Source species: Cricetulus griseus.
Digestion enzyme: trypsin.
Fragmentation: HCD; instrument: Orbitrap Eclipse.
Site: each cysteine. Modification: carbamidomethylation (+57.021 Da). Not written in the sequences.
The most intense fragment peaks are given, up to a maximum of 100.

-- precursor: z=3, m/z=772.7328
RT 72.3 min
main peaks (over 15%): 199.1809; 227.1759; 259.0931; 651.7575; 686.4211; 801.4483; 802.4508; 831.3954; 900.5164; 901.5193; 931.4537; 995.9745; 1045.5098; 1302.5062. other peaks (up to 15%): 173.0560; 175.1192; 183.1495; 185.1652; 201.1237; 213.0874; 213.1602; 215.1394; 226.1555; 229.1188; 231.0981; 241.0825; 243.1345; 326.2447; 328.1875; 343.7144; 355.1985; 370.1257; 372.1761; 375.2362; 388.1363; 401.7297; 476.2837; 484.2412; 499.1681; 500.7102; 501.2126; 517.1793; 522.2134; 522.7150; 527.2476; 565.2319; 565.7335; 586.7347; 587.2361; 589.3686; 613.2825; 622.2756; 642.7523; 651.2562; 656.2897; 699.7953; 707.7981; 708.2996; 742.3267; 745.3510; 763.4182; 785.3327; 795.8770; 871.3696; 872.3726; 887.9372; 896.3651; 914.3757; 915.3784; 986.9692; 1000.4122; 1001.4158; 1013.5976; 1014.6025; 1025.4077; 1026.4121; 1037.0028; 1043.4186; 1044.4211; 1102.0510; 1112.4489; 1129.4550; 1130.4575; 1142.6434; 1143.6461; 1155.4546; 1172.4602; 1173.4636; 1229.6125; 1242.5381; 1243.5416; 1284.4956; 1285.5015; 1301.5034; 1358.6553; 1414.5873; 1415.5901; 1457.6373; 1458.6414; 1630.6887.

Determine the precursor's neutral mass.
First m/z − 1.00728, then × 3: 2315.177 Da.

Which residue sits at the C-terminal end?
Lysine (K).

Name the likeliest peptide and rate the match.
LLVESLATMETDNRPELQEK
Est. probability: 0.99

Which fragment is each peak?
a2 199.1809 | b2 227.1759 | b3 326.2447 | y12²⁺ 745.3510 | y13²⁺ 795.8770 | y14²⁺ 831.3954 | y15²⁺ 887.9372 | y16²⁺ 931.4537 | y17-H2O²⁺ 986.9692 | y17²⁺ 995.9745 | y18-NH3²⁺ 1037.0028 | y18²⁺ 1045.5098 | y19²⁺ 1102.0510 | y10 1229.6125 | y11 1358.6553

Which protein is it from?
Proteasome adapter and scaffold protein ECM29 (Ecpas, A0A9J7JAL6), residues 1814 to 1833.

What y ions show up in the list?
y10, y11, y12, y13, y14, y15, y16, y17, y18 and y19.